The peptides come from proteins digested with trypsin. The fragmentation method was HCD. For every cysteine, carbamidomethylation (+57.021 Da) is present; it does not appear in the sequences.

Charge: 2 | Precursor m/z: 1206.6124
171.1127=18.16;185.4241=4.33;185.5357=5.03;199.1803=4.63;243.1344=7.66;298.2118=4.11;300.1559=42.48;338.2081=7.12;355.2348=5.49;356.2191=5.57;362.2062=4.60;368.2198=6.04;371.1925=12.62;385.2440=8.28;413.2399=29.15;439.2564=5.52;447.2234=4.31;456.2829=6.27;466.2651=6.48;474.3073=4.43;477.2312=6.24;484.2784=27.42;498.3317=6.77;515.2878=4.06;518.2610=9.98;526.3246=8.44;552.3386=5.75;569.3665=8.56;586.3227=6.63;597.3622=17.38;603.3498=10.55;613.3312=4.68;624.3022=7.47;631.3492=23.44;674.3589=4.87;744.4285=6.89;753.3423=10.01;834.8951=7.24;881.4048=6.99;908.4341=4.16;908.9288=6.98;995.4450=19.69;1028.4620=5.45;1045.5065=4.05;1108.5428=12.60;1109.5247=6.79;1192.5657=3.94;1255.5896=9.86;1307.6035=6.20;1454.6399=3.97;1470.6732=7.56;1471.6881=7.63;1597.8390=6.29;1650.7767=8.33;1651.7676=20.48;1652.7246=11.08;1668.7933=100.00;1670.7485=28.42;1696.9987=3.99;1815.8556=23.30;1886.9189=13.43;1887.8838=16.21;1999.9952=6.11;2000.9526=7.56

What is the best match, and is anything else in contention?
  GLEILAFPTSQFLNQEFDNTK (very strong)

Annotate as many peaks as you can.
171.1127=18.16 b2;185.4241=4.33 n/a;185.5357=5.03 n/a;199.1803=4.63 n/a;243.1344=7.66 internal LE;298.2118=4.11 internal ILA;300.1559=42.48 b3;338.2081=7.12 internal LEI-H2O;355.2348=5.49 n/a;356.2191=5.57 internal LEI;362.2062=4.60 y3;368.2198=6.04 n/a;371.1925=12.62 n/a;385.2440=8.28 a4;413.2399=29.15 b4;439.2564=5.52 n/a;447.2234=4.31 n/a;456.2829=6.27 n/a;466.2651=6.48 n/a;474.3073=4.43 n/a;477.2312=6.24 y4;484.2784=27.42 n/a;498.3317=6.77 a5;515.2878=4.06 n/a;518.2610=9.98 n/a;526.3246=8.44 b5;552.3386=5.75 n/a;569.3665=8.56 a6;586.3227=6.63 n/a;597.3622=17.38 b6;603.3498=10.55 n/a;613.3312=4.68 n/a;624.3022=7.47 y5;631.3492=23.44 n/a;674.3589=4.87 n/a;744.4285=6.89 b7;753.3423=10.01 y6;834.8951=7.24 y14(2+);881.4048=6.99 y7;908.4341=4.16 y15(2+);908.9288=6.98 y15(2+) iso1;995.4450=19.69 y8;1028.4620=5.45 n/a;1045.5065=4.05 n/a;1108.5428=12.60 y9;1109.5247=6.79 n/a;1192.5657=3.94 n/a;1255.5896=9.86 y10;1307.6035=6.20 n/a;1454.6399=3.97 n/a;1470.6732=7.56 y12;1471.6881=7.63 y12 iso1;1597.8390=6.29 n/a;1650.7767=8.33 y14-H2O;1651.7676=20.48 y14-NH3;1652.7246=11.08 n/a;1668.7933=100.00 y14;1670.7485=28.42 n/a;1696.9987=3.99 n/a;1815.8556=23.30 y15;1886.9189=13.43 y16;1887.8838=16.21 n/a;1999.9952=6.11 y17;2000.9526=7.56 n/a

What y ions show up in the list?
y3, y4, y5, y6, y7, y8, y9, y10, y12, y14, y15, y16 and y17.

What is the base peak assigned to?
The ion y14 gives the peak at m/z 1668.7933; it corresponds to the last 14 residues (PTSQFLNQEFDNTK), charge 1+.

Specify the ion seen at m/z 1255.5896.
The ion at m/z 1255.5896 is y10, corresponding to the last 10 residues (FLNQEFDNTK), charge 1+.

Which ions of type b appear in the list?
b2, b3, b4, b5, b6 and b7.